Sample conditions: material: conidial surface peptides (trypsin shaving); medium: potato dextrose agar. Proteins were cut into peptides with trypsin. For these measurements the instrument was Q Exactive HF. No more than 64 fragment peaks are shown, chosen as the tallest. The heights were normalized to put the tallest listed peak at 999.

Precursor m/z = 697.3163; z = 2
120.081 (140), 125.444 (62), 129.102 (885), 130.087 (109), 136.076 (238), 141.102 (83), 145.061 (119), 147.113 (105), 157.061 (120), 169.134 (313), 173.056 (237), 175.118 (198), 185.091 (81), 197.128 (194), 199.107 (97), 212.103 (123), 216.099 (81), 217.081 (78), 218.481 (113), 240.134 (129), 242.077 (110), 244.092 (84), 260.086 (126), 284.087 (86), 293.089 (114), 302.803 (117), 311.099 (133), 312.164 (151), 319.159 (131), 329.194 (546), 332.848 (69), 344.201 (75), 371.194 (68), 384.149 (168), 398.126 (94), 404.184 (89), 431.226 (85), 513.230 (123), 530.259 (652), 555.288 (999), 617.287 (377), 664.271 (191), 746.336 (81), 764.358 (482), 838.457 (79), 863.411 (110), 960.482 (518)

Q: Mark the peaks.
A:
147.113: y1 +K
319.159: y3 +GD
530.259: y5 +PN
617.287: y6 +S
764.358: y7 +F
863.411: y8 +V
960.482: y9 +P
173.056: b2 +GD
260.086: b3 +S
129.102: y1-H2O
130.087: y1-NH3
513.230: y5-NH3
746.336: y7-H2O
242.077: b3-H2O
145.061: a2
371.194: internal SSPV
384.149: internal PNGD
431.226: internal SPVF
120.081: immonium F

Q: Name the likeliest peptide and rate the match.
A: GDSSSPVFSPNGDK - 99%

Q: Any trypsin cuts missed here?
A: None present.

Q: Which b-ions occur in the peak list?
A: b2 and b3.